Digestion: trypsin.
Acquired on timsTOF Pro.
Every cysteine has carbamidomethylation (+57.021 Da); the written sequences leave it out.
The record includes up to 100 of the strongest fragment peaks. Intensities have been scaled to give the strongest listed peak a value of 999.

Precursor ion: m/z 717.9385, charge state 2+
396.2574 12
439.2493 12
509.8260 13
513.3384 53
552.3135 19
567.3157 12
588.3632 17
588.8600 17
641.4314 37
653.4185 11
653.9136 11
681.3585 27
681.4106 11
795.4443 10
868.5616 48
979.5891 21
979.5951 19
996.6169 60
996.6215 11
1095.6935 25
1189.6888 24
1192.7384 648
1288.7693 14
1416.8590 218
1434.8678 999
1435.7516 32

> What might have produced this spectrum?
ELPVQNLKPAVVK (prob. 99%)

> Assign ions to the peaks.
  1434.87 prec+
  1192.74 y(11)+
  513.34 y(5)+
  868.56 y(8)+
  641.43 y(6)+
  681.36 b(6)+
  1095.69 y(10)+
  1189.69 b(11)+
  552.31 internal PVQNL
  979.60 y(9)-NH3+
  588.86 y(11)-NH3++ isotope
  588.36 y(11)-NH3++
  1288.77 b(12)+
  439.25 b(4)+
  567.32 b(5)+
  996.62 y(9)+
  653.42 y(12)++